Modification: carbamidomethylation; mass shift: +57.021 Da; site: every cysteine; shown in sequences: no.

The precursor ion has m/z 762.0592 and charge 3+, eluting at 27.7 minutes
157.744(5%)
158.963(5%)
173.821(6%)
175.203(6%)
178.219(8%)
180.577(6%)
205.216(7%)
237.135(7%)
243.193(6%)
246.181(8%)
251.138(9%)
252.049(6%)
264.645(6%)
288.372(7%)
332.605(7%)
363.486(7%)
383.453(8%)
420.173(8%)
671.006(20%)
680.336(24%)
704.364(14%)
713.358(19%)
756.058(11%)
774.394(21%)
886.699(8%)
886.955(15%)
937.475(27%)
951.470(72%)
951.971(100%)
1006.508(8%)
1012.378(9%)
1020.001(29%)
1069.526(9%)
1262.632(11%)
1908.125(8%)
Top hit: SVRGEVIASTFDREPQEHVK (probable, 90%)
PTMs: none
Formula: C98H158N30O33
Calculated monoisotopic mass: 2283.1608 Da
Precursor error: -2.2 ppm
Bond coverage: 6 of 19
Protein's organism: Flavobacterium johnsoniae
Order not fixed by the main ion series: S1-D12, R13-E14, P15-Q16
Fragment ions:
246.181	y2
1262.632	b12
774.394	b14 2+
886.955	b16 2+
951.470	b17 2+
1020.001	b18 2+
1069.526	b19 2+
756.058	precursor-H2O 3+
951.971	b17 2+ 13C

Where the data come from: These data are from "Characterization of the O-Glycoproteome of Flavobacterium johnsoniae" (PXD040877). In terms of species, the sample is from Flavobacterium johnsoniae UW101. Sample details: strain: UW101; extract: SDS-PAGE gel bands, trypsin digest. The enzyme used for digestion was trypsin. The instrument used was Orbitrap Fusion Lumos.